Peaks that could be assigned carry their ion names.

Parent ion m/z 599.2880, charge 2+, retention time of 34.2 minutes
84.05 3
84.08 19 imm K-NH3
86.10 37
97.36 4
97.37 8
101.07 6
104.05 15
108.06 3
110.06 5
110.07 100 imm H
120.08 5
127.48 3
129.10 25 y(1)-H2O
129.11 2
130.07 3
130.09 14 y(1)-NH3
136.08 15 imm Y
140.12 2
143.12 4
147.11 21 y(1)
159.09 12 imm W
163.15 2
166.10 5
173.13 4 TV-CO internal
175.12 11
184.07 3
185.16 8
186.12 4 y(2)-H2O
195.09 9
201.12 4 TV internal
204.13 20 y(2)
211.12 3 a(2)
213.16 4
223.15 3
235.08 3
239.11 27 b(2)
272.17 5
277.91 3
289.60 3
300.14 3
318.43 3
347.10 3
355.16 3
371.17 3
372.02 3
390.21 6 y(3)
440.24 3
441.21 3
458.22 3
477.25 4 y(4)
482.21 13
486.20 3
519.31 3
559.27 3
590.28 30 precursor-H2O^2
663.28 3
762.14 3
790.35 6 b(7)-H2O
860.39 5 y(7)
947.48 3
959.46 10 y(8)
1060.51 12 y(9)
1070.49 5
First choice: HTVGYYSWGK
Chance of being right: 99%
Formula: C57H76N14O15 | Monoisotopic mass: 1196.5615 Da | Explained intensity: 61% | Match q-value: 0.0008 | Organism: Paracoccus denitrificans

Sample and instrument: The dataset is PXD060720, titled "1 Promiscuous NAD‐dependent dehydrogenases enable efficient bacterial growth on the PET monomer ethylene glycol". The material is from Paracoccus denitrificans SD1. Experimental condition: material: cells. Digest: trypsin. Spectra were acquired by HCD fragmentation; the instrument was Orbitrap Exploris 480.